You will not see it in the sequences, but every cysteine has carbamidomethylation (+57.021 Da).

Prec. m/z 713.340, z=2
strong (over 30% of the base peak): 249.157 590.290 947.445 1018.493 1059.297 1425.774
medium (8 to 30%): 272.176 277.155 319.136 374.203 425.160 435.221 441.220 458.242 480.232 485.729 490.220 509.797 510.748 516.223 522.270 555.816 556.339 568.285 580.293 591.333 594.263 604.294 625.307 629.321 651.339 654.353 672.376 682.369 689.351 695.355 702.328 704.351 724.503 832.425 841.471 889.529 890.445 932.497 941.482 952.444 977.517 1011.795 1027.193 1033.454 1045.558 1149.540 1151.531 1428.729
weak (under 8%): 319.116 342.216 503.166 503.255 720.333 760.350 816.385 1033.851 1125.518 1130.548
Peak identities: 319.136 y2, 503.255 y4, 590.290 y5, 832.425 y7, 947.445 y8, 1018.493 y9, 1149.540 y10, 277.155 b2, 594.263 b5, 249.157 a2
Candidate peptides: {"IYMADLESALHY": "99%"}
Molecular formula: C65H96N14O20S; Intensity explained: 26%; Bonds covered: 7 of 11; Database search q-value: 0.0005; Protein match: Sulfhydryl oxidase 1 (QSOX1, O00391); Position in protein: 299-310; Organism: Homo sapiens; Cleavage: one end was not made by the enzyme; Stretches of unproven order: I1-Y2, L6-E7, A9-L10, H11-Y12

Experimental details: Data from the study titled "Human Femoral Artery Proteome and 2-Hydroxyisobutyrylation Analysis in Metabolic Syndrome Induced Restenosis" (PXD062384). This sample is of Homo sapiens origin. Digestion: trypsin. Instrument used: timsTOF Pro. Processing: isotope clusters collapsed and converted to charge 1; other peaks left as measured.